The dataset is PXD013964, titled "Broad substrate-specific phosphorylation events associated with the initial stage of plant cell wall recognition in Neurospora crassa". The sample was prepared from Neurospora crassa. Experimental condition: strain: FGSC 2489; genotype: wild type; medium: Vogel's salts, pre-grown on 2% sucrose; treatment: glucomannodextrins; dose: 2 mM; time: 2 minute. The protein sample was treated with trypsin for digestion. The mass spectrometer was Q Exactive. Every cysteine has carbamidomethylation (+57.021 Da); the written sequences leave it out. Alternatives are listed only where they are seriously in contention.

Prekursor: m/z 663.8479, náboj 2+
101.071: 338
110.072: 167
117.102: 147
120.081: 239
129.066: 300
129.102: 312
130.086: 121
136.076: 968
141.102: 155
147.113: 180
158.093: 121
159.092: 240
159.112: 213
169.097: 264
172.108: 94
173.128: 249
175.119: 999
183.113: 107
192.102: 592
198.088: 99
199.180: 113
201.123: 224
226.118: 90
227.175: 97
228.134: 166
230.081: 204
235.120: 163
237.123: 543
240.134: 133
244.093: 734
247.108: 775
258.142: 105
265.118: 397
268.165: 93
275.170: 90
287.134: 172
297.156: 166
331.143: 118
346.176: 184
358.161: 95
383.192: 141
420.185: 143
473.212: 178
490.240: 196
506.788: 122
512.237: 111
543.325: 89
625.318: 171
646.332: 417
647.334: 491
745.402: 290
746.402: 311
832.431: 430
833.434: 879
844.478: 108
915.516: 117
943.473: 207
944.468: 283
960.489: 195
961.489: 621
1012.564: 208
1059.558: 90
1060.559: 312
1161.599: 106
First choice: GADAPAVDELIQK - almost certain, 99%
Mods: none; Molecular formula: C57H95N15O21; Calculated mass: 1325.6827 Da; Mass error: -1.1 ppm; Protein match: type I protein arginine methyltransferase (prm-3, Q1K5I1); Residues: 158-170; Taxon: Neurospora crassa; Precursor neutral mass: 1325.681 Da
Ion assignments:
101.071: 338 [a2+]
110.072: 167 [none]
117.102: 147 [none]
120.081: 239 [none]
129.066: 300 [b2+]
129.102: 312 [y1-H2O+]
130.086: 121 [y1-NH3+]
136.076: 968 [none]
141.102: 155 [none]
147.113: 180 [y1+]
158.093: 121 [none]
159.092: 240 [none]
159.112: 213 [none]
169.097: 264 [none]
172.108: 94 [none]
173.128: 249 [none]
175.119: 999 [none]
183.113: 107 [none]
192.102: 592 [none]
198.088: 99 [none]
199.180: 113 [none]
201.123: 224 [none]
226.118: 90 [none]
227.175: 97 [none]
228.134: 166 [none]
230.081: 204 [none]
235.120: 163 [none]
237.123: 543 [none]
240.134: 133 [none]
244.093: 734 [b3+]
247.108: 775 [none]
258.142: 105 [y2-NH3+]
265.118: 397 [none]
268.165: 93 [none]
275.170: 90 [y2+]
287.134: 172 [none]
297.156: 166 [none]
331.143: 118 [none]
346.176: 184 [none]
358.161: 95 [none]
383.192: 141 [none]
420.185: 143 [none]
473.212: 178 [none]
490.240: 196 [none]
506.788: 122 [y9++]
512.237: 111 [none]
543.325: 89 [none]
625.318: 171 [none]
646.332: 417 [none]
647.334: 491 [none]
745.402: 290 [none]
746.402: 311 [none]
832.431: 430 [none]
833.434: 879 [none]
844.478: 108 [y7+]
915.516: 117 [y8+]
943.473: 207 [none]
944.468: 283 [none]
960.489: 195 [none]
961.489: 621 [none]
1012.564: 208 [y9+]
1059.558: 90 [none]
1060.559: 312 [none]
1161.599: 106 [none]